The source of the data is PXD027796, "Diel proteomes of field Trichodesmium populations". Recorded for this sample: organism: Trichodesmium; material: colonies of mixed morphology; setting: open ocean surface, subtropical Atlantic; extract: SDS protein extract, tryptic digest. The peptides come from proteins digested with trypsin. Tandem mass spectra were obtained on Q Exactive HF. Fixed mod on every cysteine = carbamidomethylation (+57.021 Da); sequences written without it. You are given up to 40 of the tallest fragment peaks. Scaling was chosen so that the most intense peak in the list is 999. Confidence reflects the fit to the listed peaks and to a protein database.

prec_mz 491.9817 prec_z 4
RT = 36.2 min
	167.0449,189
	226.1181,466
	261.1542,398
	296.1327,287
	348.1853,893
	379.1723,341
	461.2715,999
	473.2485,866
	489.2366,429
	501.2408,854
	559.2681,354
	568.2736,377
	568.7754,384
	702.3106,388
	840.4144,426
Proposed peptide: GTRGESGGQTGHTYDISNK
Probability correct: 0.90
Could also be: none in contention
Molecular formula: C79H125N27O32
Calculated monoisotopic mass: 1963.8984 Da
Precursor error: -0.4 ppm
Share of listed intensity explained: 87%
Marked peaks: y2 at 261.1542, internal TGH at 296.1327, y3 at 348.1853, y4 at 461.2715, a5 at 473.2485, y8^2+ at 489.2366, b5 at 501.2408, y5-NH3 at 559.2681, y10^2+ at 568.2736, y10^2+ 13C at 568.7754, b8 at 702.3106, y7 at 840.4144